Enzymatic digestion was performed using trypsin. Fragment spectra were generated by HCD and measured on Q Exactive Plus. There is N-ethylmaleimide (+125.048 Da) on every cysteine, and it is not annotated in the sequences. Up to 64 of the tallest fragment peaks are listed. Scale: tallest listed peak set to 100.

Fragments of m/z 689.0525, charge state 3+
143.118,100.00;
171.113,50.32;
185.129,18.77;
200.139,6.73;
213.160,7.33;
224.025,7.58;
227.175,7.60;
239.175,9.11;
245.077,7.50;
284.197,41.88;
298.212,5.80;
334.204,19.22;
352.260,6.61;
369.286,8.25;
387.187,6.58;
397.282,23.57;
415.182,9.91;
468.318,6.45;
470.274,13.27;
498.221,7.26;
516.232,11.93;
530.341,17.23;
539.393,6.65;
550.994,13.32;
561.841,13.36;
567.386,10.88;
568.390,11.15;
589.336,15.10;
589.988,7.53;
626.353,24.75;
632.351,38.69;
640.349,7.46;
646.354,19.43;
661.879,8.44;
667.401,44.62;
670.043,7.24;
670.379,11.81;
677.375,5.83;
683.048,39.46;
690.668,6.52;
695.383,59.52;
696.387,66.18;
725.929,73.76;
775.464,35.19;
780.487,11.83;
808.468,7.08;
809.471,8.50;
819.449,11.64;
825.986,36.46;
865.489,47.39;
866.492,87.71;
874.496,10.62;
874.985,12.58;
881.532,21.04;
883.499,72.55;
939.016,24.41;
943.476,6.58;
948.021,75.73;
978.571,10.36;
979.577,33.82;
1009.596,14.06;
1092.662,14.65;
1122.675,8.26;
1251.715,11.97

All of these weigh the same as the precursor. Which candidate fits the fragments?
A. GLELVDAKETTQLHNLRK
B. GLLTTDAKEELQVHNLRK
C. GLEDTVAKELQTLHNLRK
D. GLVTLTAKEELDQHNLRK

C, that is, GLEDTVAKELQTLHNLRK. b and y ion matches: 8 for A, 6 for B, 18 for C and 5 for D.

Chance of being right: 0.99
Fragment ions: 143.118: a2; 171.113: b2; 200.139: y3-NH3^2; 245.077: int(ED); 334.204: y5^2; 387.187: a4; 415.182: b4; 498.221: b5-H2O; 516.232: b5; 530.341: y4; 561.841: y9^2; 589.336: y15^3; 632.351: y16^3; 667.401: y5; 670.043: y17^3; 670.379: y17^3 isotope; 683.048: prec-H2O^3; 725.929: y12^2; 775.464: y13^2; 780.487: y6; 825.986: y14^2; 874.496: y15-H2O^2; 874.985: y15-NH3^2; 881.532: y7; 883.499: y15^2; 939.016: y16-H2O^2; 943.476: b9; 948.021: y16^2; 1009.596: y8; 1122.675: y9; 1251.715: y10
Probably co-isolated: LAVLLGLPQPPTR/2 at m/z 687.93, with 185.129: b2; 284.197: b3; 397.282: b4; 470.274: y4; 567.386: b6; 695.383: y6; 808.468: y7; 865.489: y8; 978.571: y9